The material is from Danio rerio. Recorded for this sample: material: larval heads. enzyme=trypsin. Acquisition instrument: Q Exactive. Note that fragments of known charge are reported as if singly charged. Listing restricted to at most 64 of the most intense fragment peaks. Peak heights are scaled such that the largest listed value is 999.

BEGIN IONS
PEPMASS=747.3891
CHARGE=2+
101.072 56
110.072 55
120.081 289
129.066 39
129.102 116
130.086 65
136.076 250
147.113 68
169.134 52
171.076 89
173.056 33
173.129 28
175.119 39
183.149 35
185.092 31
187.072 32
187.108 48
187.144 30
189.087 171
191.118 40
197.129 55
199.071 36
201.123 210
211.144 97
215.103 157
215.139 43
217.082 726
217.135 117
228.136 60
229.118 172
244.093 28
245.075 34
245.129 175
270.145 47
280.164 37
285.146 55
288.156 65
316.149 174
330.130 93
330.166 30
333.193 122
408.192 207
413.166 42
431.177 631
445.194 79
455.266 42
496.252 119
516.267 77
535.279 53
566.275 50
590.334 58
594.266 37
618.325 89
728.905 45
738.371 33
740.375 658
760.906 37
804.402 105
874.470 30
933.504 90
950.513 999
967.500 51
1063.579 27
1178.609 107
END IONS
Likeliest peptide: TDVDIPLPFYWK (0.99)
Elemental formula: C74H104N14O19 | Precursor mass error: +2.3 ppm | Share of listed intensity explained: 81% | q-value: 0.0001 | Observed mass: 1492.764 Da | Stretches of unproven order: T1-D2, P6-L7, P8-F9
Matched peaks:
120.081 → F immonium
129.102 → y1-H2O
130.086 → y1-NH3
136.076 → Y immonium
147.113 → y1
183.149 → int. IP-CO
187.108 → int. DV-CO
189.087 → a2
199.071 → b2-H2O
201.123 → int. DI-CO
211.144 → int. IP
215.103 → int. DV
217.082 → b2
217.135 → int. PF-CO
229.118 → int. DI
245.129 → int. PF
288.156 → a3
316.149 → b3
330.130 → int. DVD
333.193 → y2
408.192 → int. PFY
413.166 → b4-H2O
431.177 → b4
455.266 → int. PLPF
496.252 → y3
594.266 → int. PFYW
618.325 → int. PLPFY
738.371 → prec-H2O++
740.375 → y5
804.402 → int. PLPFYW
950.513 → y7
1178.609 → y9